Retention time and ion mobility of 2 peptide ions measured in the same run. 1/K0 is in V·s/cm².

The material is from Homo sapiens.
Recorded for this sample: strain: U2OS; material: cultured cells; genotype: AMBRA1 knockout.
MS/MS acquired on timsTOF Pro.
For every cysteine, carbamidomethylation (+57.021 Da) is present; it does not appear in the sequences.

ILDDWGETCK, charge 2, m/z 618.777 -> 1/K0 0.930, RT 15.2 min
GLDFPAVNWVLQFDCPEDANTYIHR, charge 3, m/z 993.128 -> 1/K0 1.046, RT 37.5 min